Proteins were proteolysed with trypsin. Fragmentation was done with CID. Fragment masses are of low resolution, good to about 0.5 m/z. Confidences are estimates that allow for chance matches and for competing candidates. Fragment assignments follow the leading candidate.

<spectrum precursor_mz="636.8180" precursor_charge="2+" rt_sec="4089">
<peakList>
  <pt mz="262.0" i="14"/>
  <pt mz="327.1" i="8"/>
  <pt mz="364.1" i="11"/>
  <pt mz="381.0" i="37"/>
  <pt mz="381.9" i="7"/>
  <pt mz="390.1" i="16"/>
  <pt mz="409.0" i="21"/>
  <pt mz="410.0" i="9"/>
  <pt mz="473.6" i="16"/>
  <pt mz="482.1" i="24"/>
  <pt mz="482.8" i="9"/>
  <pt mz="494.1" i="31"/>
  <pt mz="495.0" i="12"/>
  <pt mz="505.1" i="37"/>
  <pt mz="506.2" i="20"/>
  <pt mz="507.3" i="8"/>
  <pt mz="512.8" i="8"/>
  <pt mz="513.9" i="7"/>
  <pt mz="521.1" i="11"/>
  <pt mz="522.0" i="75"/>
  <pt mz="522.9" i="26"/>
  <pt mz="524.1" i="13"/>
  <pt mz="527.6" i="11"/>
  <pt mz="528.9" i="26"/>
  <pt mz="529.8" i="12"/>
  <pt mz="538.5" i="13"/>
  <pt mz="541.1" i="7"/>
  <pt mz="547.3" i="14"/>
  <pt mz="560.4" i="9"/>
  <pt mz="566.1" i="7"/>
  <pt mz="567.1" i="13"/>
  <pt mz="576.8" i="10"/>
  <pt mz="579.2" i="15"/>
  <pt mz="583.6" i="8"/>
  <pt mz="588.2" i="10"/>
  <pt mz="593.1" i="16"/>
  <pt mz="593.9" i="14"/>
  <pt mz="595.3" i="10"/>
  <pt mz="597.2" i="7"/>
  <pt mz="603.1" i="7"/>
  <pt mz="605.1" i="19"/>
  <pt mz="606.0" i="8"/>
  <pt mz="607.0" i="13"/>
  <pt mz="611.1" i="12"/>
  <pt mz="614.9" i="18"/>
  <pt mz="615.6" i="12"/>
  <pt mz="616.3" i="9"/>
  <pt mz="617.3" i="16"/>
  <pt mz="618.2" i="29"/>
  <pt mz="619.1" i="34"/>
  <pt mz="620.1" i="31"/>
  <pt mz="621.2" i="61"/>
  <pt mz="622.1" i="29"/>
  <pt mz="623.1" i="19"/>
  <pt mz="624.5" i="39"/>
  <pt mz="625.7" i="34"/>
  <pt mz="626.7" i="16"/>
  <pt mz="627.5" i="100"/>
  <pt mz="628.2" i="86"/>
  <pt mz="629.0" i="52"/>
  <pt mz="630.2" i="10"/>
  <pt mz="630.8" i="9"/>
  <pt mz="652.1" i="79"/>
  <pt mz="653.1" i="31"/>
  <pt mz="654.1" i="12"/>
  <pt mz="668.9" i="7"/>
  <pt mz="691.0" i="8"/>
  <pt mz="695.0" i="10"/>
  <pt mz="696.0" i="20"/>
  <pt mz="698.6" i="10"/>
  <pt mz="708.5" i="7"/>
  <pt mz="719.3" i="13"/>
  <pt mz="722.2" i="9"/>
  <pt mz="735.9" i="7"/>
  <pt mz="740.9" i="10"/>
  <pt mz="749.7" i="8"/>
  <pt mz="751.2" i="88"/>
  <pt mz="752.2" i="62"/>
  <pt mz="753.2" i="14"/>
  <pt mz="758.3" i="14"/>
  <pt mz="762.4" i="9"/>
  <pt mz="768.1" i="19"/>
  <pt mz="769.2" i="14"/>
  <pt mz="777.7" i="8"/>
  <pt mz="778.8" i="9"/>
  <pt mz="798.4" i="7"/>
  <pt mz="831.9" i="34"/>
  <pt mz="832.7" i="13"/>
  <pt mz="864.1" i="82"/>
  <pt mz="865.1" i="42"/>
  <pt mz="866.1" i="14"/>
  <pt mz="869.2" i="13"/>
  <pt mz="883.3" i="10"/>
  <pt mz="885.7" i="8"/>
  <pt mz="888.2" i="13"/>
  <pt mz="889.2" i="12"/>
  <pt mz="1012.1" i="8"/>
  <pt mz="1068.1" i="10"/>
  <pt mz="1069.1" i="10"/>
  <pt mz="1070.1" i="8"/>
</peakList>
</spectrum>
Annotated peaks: y3 at 390.1; y4 at 505.1; y5 at 652.1; y6 at 751.2; y7 at 864.1; b3 at 262.0; b4 at 409.0; b5 at 522.0; b6 at 621.2; b8 at 883.3; b6-H2O at 603.1; a4 at 381.0; precursor-H2O++ at 627.5; b5 iso1 at 522.9; b6 iso1 at 622.1; y5 iso1 at 653.1; y7 iso1 at 865.1
Call: GFGFIVFDNEK
Probability correct: 0.99
PTMs: none
Error: +2.2 ppm
Backbone bonds with an ion: 6 of 10
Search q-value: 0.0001
Order taken from the database: G1-G3, N9-K11